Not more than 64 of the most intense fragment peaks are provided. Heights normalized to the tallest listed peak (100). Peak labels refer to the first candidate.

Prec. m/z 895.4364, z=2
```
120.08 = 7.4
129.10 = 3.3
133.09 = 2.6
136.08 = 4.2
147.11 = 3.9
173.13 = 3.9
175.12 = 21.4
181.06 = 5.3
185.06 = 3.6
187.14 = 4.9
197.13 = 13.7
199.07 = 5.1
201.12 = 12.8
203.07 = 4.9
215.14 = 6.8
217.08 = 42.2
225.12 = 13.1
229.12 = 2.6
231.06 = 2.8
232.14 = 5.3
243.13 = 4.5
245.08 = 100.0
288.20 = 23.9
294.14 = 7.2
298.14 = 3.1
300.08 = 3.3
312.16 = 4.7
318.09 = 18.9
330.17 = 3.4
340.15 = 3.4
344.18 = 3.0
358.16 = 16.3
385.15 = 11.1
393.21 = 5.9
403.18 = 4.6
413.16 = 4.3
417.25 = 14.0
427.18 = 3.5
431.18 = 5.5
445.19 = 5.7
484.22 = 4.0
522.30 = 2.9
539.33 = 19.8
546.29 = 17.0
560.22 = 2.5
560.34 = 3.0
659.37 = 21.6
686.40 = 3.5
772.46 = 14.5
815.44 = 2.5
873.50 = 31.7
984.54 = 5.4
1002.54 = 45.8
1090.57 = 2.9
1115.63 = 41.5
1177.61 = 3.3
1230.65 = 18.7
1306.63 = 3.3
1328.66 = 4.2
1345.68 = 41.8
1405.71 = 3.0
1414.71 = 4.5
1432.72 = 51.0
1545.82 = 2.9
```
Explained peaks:
  175.12 y1 +R
  288.20 y2 +I
  417.25 y3 +E
  546.29 y4 +E
  659.37 y5 +L
  772.46 y6 +L
  873.50 y7 +T
  1002.54 y8 +E
  1115.63 y9 +I
  1230.65 y10 +D
  1345.68 y11 +N(+0.98)
  1432.72 y12 +S
  245.08 b2 +DE
  358.16 b3 +L
  445.19 b4 +S
  560.22 b5 +N(+0.98)
  984.54 y8-H2O
  1328.66 y11-NH3
  1414.71 y12-H2O
  340.15 b3-H2O
  427.18 b4-H2O
  217.08 a2
  330.17 a3
  173.13 int LS-CO
  185.06 int SN(+0.98)-H2O
  187.14 int TL-CO
  197.13 int TL-H2O
  201.12 int LS
  203.07 int SN(+0.98)
  215.14 int TL
  225.12 int EL-H2O
  229.12 int DI
  231.06 int N(+0.98)D
  243.13 int EL
  300.08 int SN(+0.98)D-H2O
  318.09 int SN(+0.98)D
  344.18 int IET
  431.18 int LSN(+0.98)D
Ranking:
* DELSN(+0.98)DIETLLEEIR (99%)
Elemental formula: C75H124N18O32 | Theoretical neutral mass: 1788.8629 Da | Error: -2.6 ppm | Bond coverage: 13 of 14 | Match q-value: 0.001

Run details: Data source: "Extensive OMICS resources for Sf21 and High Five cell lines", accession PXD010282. Species in the dataset: Spodoptera frugiperda and Trichoplusia ni. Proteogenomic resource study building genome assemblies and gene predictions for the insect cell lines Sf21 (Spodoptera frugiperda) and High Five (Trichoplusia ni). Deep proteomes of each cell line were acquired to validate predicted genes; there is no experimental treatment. Sample conditions: strain: Sf21; material: cells; extract: tryptic peptides, high pH reversed-phase prefractionated; method: MaxQuant Andromeda peak list, HCD FTMS. Digestion: trypsin. Where isotope peaks gave a fragment's charge, it was converted to its singly charged m/z.